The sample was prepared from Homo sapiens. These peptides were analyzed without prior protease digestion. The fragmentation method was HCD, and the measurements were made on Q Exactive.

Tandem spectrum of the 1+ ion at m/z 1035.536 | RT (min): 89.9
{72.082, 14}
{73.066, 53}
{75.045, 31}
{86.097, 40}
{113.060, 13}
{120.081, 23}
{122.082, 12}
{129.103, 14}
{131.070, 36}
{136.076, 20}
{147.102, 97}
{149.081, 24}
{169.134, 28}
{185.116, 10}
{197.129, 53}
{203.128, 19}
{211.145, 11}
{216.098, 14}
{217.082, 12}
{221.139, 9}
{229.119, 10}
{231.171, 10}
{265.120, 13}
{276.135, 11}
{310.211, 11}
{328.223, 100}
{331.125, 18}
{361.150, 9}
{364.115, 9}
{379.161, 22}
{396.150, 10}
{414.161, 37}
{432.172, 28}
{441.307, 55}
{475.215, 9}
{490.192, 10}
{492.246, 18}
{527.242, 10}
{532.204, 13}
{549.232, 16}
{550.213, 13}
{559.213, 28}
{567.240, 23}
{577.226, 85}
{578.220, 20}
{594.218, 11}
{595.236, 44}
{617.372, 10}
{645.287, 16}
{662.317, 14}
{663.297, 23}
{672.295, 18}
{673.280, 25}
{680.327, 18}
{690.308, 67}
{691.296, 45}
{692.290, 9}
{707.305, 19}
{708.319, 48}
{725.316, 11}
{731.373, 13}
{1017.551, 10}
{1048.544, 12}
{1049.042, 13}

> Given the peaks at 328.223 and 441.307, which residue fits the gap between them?
The gap is 113.084, which matches leucine or isoleucine (L/I), residue mass 113.084.

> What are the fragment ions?
* 72.08 = Imm-V
* 86.10 = Imm-L/I
* 136.08 = Imm-Y
* 169.13 = internal-PV-CO
* 197.13 = internal-PV
* 211.15 = internal-LP
* 216.10 = internal-NT
* 217.08 = b2
* 231.17 = y2
* 265.12 = internal-TY
* 310.21 = y3-H2O
* 328.22 = y3
* 331.13 = b3
* 361.15 = internal-NTY-H2O
* 379.16 = internal-NTY
* 414.16 = b4-H2O
* 432.17 = b4
* 441.31 = y4
* 492.25 = internal-NTYL
* 567.24 = a5
* 577.23 = b5-H2O
* 595.24 = b5
* 680.33 = a6
* 690.31 = b6-H2O
* 691.30 = b6-NH3
* 708.32 = b6

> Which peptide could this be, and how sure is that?
SENTYLPVL
Reliability: confident, 99%

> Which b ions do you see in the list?
b2, b3, b4, b5 and b6.

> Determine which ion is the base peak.
The ion y3 gives the peak at m/z 328.223; it corresponds to the last 3 residues (PVL), charge 1+.

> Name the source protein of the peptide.
Ubiquitin-protein ligase E3C (UBE3C, Q15386), residues 177 to 185.